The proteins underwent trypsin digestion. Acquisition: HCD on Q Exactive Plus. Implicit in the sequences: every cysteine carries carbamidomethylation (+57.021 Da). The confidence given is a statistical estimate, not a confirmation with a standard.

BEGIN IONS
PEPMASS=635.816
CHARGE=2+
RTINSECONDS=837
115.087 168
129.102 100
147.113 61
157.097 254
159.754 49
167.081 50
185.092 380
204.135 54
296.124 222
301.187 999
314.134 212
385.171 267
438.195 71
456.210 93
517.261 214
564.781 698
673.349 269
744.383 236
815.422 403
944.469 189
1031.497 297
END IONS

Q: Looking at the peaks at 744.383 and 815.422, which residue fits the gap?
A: The spacing of 71.039 matches alanine (A), whose residue mass is 71.037.

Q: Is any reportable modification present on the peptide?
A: No.

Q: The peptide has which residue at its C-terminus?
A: Lysine (K).

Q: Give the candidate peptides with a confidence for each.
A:
* AAPSEAAGVSEPGK, very high

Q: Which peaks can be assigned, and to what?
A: {"y1": 147.113, "y2": 204.135, "y3": 301.187, "y5": 517.261, "y7": 673.349, "y8": 744.383, "y9": 815.422, "y10": 944.469, "y11": 1031.497, "y12 2+": 564.781, "b5": 456.210, "y1-H2O": 129.102, "b5-H2O": 438.195, "a2": 115.087, "internal-GV": 157.097, "internal-PS-H2O": 167.081, "internal-PS": 185.092, "internal-PSE-H2O": 296.124, "internal-PSE": 314.134, "internal-APSE": 385.171}